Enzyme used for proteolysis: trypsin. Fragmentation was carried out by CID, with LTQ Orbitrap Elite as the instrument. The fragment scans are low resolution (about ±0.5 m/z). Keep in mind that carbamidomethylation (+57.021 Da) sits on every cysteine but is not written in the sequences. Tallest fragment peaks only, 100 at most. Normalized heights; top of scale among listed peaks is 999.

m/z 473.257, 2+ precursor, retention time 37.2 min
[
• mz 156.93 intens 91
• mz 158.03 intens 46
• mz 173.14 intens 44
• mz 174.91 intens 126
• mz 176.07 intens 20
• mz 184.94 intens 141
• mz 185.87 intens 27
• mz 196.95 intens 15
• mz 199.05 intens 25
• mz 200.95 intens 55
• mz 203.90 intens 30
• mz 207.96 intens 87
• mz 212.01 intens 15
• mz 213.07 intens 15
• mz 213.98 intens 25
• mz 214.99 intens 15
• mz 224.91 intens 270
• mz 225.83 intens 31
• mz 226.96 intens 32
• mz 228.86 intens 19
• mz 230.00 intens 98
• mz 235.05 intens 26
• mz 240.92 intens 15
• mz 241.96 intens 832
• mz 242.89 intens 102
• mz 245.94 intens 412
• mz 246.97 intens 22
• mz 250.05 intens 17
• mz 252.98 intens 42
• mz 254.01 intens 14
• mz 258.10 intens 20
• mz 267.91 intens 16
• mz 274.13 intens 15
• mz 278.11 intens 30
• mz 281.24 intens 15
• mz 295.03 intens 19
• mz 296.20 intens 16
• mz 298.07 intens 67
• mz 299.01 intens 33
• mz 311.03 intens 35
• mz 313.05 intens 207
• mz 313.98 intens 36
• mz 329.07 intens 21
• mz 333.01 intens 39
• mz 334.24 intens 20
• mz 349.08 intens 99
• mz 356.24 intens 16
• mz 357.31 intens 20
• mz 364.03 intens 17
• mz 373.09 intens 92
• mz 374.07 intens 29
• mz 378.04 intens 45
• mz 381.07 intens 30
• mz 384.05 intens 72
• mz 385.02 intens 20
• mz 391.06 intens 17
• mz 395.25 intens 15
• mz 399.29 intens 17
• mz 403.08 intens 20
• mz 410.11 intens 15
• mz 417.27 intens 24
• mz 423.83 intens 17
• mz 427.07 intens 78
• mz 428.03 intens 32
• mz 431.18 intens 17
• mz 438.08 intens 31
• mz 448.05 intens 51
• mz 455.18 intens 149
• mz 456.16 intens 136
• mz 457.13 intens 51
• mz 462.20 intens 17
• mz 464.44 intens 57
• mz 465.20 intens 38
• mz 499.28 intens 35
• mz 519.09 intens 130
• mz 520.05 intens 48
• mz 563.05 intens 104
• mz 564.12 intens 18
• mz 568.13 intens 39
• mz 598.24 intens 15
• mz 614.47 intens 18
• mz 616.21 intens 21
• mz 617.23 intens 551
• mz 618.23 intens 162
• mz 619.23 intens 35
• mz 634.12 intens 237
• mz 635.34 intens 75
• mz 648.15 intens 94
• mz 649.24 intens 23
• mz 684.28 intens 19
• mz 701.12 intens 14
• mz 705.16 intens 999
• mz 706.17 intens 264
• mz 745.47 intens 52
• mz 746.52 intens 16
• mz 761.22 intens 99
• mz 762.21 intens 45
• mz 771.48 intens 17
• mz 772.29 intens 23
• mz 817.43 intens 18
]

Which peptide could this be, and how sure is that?
ALLEGESAR (99%)

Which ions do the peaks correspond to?
174.91 is y1; 245.94 is y2; 333.01 is y3; 519.09 is y5; 648.15 is y6; 761.22 is y7; 184.94 is b2; 298.07 is b3; 427.07 is b4; 156.93 is a2 or y1-H2O; 520.05 is y5 iso1; 649.24 is y6 iso1; 762.21 is y7 iso1

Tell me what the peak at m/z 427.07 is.
m/z 427.07 is assigned as b4, that is, the first 4 residues (ALLE), charge 1+.

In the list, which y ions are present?
y1, y2, y3, y5, y6 and y7.

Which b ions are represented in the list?
b2, b3 and b4.